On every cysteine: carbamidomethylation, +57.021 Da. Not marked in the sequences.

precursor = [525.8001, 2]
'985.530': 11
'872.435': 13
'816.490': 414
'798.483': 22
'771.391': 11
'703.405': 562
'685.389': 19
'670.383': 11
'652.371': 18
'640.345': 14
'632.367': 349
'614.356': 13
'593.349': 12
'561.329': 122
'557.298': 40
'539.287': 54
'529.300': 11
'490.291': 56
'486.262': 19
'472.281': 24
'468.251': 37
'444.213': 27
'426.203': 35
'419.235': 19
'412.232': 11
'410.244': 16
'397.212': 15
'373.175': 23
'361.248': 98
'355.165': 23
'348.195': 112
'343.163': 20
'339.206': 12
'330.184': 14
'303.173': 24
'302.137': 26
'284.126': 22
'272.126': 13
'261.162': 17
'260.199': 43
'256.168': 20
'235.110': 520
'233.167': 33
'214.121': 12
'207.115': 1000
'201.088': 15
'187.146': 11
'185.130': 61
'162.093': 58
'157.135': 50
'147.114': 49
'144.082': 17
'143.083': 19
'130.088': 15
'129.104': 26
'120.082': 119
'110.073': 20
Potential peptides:
1. SFLAAAETLK (0.99)
Mods: none; Bonds covered: 8 of 9; Taxon: Homo sapiens; Observed mass: 1049.586 Da; Stretches of unproven order: S1-F2
Explained peaks:
120.082 → immonium F
129.104 → y1-H2O
130.088 → y1-NH3
143.083 → internal-AA
147.114 → y1
157.135 → internal-LA-CO
185.130 → internal-LA
201.088 → internal-AE
207.115 → a2
214.121 → internal-AAA
233.167 → internal-FL-CO
235.110 → b2
256.168 → internal-LAA
260.199 → y2
261.162 → internal-FL
272.126 → internal-AAE
284.126 → internal-AET-H2O
302.137 → internal-AET
330.184 → b3-H2O
343.163 → internal-AAAE
348.195 → b3
361.248 → y3
373.175 → internal-AAET
419.235 → b4
472.281 → y4-H2O
490.291 → y4
561.329 → y5
614.356 → y6-H2O
632.367 → y6
685.389 → y7-H2O
703.405 → y7
798.483 → y8-H2O
816.490 → y8

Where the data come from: Source organism: Homo sapiens. For these spectra the fragmentation method was HCD.